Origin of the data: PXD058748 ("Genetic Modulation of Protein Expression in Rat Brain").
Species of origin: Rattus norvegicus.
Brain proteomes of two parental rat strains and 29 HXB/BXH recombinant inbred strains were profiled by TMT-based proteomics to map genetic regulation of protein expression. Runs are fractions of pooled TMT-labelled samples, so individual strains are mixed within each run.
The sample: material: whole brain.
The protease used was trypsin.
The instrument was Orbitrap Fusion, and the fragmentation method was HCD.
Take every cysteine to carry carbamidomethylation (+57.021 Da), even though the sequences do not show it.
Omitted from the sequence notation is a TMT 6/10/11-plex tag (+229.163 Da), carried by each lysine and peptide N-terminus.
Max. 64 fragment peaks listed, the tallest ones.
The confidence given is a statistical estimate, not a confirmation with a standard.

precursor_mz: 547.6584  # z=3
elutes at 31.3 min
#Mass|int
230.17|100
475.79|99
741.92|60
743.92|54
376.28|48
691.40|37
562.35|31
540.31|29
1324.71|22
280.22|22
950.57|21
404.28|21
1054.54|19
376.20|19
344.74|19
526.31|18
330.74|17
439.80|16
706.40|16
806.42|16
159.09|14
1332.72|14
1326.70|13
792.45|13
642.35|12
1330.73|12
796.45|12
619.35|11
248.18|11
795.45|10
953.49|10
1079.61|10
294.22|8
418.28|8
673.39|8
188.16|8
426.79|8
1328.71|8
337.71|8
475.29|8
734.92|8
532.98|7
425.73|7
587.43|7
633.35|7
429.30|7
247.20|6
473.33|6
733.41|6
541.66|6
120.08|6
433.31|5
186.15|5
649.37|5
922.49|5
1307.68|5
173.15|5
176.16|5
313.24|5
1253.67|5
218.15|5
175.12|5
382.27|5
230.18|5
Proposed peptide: KTFDEWK
Probability: 0.99
Molecular formula: C69[13C]12H124N13[15N]3O19; Calculated mass: 1639.9542 Da; Intensity explained: 49%; Protein match: Dynamin-like GTPase OPA1, mitochondrial (Opa1, Q2TA68); Measured neutral mass: 1639.953 Da; Residues whose order the peaks leave open: none
Annotation:
376.28 y1 +K
562.35 y2 +W
691.40 y3 +E
806.42 y4 +D
953.49 y5 +F
1054.54 y6 +T
587.43 b1 +K
294.22 b1^2
344.74 b2^2 +T
418.28 b3^2 +F
950.57 b4 +D
475.79 b4^2
1079.61 b5 +E
540.31 b5^2
633.35 b6^2 +W
673.39 y3-H2O
541.66 parent-H2O^3
120.08 immonium F
159.09 immonium W
230.17 intact tag